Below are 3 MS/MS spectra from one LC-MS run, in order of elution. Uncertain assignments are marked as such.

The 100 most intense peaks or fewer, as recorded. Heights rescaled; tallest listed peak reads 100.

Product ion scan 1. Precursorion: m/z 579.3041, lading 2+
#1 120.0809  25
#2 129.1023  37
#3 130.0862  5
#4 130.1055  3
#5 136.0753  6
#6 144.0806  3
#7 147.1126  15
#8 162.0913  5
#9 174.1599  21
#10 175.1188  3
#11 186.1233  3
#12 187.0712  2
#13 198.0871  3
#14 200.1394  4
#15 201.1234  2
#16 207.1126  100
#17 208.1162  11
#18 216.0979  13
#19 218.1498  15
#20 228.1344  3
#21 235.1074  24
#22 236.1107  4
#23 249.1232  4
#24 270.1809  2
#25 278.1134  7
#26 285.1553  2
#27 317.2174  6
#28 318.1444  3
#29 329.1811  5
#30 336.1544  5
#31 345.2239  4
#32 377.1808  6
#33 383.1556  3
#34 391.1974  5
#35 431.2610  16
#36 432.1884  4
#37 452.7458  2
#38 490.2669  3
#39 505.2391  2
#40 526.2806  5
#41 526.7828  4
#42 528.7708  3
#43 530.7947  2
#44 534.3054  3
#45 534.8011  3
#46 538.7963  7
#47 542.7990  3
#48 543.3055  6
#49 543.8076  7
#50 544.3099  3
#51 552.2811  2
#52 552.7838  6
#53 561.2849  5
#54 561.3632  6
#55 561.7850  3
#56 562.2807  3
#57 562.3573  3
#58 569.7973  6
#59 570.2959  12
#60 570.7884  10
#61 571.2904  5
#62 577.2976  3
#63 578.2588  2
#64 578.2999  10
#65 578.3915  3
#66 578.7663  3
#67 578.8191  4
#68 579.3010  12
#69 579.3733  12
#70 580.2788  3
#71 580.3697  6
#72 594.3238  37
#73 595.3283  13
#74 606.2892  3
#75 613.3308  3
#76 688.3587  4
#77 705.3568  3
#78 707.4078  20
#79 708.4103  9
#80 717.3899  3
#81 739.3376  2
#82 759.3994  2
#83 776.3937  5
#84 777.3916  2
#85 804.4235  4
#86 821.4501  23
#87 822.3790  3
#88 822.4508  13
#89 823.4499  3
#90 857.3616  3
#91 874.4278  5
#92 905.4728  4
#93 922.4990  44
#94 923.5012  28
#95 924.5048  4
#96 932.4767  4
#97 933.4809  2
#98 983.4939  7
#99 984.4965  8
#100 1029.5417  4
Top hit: SFTNLYNVAK at M+1
Assignment confidence: 99%
Backbone bonds with an ion: 8 of 9
Identified fragments:
- y1, 147.1126
- y2, 218.1498
- y3, 317.2174
- y4, 431.2610
- y5, 594.3238
- y6, 707.4078
- y7, 821.4501
- y8, 922.4990
- b2, 235.1074
- b3, 336.1544
- y1-H2O, 129.1023
- y1-NH3, 130.0862
- y2-H2O, 200.1394
- y2-NH3, 201.1234
- y5-NH3, 577.2976
- y7-NH3, 804.4235
- y8-NH3, 905.4728
- y8-H2O 2+, 452.7458
- y9-H2O 2+, 526.2806
- b3-H2O, 318.1444
- b4-H2O, 432.1884
- b7-H2O, 822.3790
- a2, 207.1126
- precursor-H2O 2+, 569.7973
- TN-H2O internal, 198.0871
- TN internal, 216.0979
- NL internal, 228.1344
- FT internal, 249.1232
- YN internal, 278.1134
- NVA internal, 285.1553
- TNL internal, 329.1811
- YNV internal, 377.1808
- NLY internal, 391.1974
- LYNV internal, 490.2669
- NLYN internal, 505.2391
- imm(F), 120.0809
- imm(Y), 136.0753
- y1-H2O isotope, 130.1055
- a2 isotope, 208.1162
- b2 isotope, 236.1107
- y9-H2O 2+ isotope, 526.7828
- precursor-H2O 2+ isotope, 570.2959
- y5-NH3 isotope, 578.2999
- y5 isotope, 595.3283
- y6 isotope, 708.4103
- y7 isotope, 822.4508
- y7 2nd isotope, 823.4499
- y8 isotope, 923.5012
- y8 2nd isotope, 924.5048

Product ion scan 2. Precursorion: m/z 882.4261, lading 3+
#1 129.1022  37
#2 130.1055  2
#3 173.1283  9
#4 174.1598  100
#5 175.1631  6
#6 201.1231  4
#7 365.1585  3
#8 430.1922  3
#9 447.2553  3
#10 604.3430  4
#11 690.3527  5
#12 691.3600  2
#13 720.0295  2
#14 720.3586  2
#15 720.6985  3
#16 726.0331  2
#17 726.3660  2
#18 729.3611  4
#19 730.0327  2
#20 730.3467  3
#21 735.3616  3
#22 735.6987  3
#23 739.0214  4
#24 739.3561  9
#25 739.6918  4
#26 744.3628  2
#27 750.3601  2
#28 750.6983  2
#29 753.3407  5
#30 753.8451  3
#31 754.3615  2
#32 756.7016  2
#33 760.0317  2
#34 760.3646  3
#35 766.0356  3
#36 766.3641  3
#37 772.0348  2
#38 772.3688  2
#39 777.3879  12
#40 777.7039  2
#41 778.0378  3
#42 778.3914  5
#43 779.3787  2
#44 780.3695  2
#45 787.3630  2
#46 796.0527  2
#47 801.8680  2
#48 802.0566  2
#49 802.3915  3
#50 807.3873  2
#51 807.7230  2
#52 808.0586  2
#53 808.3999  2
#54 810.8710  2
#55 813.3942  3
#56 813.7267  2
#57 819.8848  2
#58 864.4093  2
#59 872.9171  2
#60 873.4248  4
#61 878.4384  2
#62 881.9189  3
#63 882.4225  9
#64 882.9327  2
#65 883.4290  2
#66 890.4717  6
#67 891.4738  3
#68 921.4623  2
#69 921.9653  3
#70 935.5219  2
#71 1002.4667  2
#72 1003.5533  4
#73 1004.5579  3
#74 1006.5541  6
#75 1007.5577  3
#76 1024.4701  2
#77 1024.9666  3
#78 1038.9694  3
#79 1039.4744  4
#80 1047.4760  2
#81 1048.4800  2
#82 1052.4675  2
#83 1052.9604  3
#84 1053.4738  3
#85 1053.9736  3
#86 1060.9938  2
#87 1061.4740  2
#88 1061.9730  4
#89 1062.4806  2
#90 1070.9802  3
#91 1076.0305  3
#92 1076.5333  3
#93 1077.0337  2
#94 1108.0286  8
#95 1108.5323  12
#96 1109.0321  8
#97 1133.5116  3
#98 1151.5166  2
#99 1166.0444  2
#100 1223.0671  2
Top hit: SLNDPEM(+15.99)TTYENQVAAYLKESPK at M+1
Assignment confidence: 75%
Alternative assignments: SLNDPEM(+15.99)TTYEN(+0.98)QVAAYLKESPK (confidence 5%)
The 1 Da shift has two readings: isotope or deamidation.
Identified fragments (top candidate):
- y8, 935.5219
- y9, 1006.5541
- y16 2+, 921.4623
- y19 2+, 1108.0286
- b2, 201.1231
- b4, 430.1922
- y1-H2O, 129.1022
- y19-CH4SO 2+, 1076.0305
- a2, 173.1283
- y1-H2O isotope, 130.1055
- y16 2+ isotope, 921.9653
- y9 isotope, 1007.5577
- y19-CH4SO 2+ isotope, 1076.5333
- y19-CH4SO 2+ 2nd isotope, 1077.0337
- y19 2+ isotope, 1108.5323
- y19 2+ 2nd isotope, 1109.0321

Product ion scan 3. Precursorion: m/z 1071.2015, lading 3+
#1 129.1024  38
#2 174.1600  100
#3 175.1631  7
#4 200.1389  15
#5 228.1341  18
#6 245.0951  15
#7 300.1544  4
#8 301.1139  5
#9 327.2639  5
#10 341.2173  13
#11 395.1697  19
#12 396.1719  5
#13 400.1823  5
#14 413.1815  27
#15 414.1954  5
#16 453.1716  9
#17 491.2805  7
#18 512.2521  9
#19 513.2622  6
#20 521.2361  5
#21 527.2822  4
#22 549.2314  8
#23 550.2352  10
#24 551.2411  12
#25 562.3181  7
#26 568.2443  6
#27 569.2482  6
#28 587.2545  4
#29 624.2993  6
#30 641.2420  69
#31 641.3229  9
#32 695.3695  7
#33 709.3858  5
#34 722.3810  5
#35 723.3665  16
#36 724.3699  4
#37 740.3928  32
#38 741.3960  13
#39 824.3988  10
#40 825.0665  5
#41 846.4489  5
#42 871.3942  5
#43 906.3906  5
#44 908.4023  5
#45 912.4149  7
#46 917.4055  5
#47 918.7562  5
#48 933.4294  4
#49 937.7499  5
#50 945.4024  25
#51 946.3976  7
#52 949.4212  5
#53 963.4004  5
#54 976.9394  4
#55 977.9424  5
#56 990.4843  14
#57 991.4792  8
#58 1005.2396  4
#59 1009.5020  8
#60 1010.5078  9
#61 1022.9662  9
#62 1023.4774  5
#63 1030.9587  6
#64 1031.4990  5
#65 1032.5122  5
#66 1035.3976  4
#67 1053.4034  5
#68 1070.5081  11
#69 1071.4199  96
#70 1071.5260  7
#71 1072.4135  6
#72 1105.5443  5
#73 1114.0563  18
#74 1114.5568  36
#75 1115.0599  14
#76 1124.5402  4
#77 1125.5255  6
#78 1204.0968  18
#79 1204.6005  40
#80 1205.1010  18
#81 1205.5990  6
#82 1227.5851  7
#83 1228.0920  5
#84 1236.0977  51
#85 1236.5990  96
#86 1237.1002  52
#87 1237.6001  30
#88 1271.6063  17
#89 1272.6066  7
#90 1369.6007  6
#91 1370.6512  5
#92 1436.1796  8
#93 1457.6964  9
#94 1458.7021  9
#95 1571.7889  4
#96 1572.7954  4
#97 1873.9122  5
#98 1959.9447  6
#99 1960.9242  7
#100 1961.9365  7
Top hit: NLLGENVPM(+15.99)PAVSGSSALSVFDYHFASTGVK at M+1
Assignment confidence: 99%
Backbone bonds with an ion: 15 of 30
Identified fragments:
- y5, 491.2805
- y6, 562.3181
- y7, 709.3858
- y8, 846.4489
- y9, 1009.5020
- y10, 1124.5402
- y11, 1271.6063
- y13, 1457.6964
- y19, 1959.9447
- y22 2+, 1114.0563
- y24 2+, 1236.0977
- b2, 228.1341
- b3, 341.2173
- b5, 527.2822
- b6, 641.3229
- b7, 740.3928
- y1-H2O, 129.1024
- y22-NH3 2+, 1105.5443
- y24-CH4SO 2+, 1204.0968
- y24-NH3 2+, 1227.5851
- b6-NH3, 624.2993
- b7-H2O, 722.3810
- b7-NH3, 723.3665
- a2, 200.1389
- LGE internal, 300.1544
- GEN internal, 301.1139
- GENV internal, 400.1823
- PM(+15.99)PA internal, 413.1815
- LGEN internal, 414.1954
- PM(+15.99)PAV internal, 512.2521
- b7-NH3 isotope, 724.3699
- b7 isotope, 741.3960
- y9 isotope, 1010.5078
- y22 2+ isotope, 1114.5568
- y22 2+ 2nd isotope, 1115.0599
- y24-CH4SO 2+ isotope, 1204.6005
- y24-CH4SO 2+ 2nd isotope, 1205.1010
- y24-CH4SO 2+ 3rd isotope, 1205.5990
- y24-NH3 2+ isotope, 1228.0920
- y24 2+ isotope, 1236.5990
- y24 2+ 2nd isotope, 1237.1002
- y24 2+ 3rd isotope, 1237.6001
- y11 isotope, 1272.6066
- y13 isotope, 1458.7021

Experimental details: Proteins carried in extracellular vesicles of the probiotic Lactiplantibacillus plantarum PCM 2675 were identified by shotgun proteomics. Vesicles were isolated from cells grown on MRS agar, and two biological replicates were analysed; there is no comparison group in this dataset. EVs from cells on MRS agar by differential centrifugation; 20 µg protein in SDS Tris buffer, sonicated, TCA precipitated, Trypsin/Lys-C digested; nanoLC (UltiMate 3000) with Q Exactive HF, data-dependent MS/MS. The digestion used trypsin. MS/MS acquired on Q Exactive HF.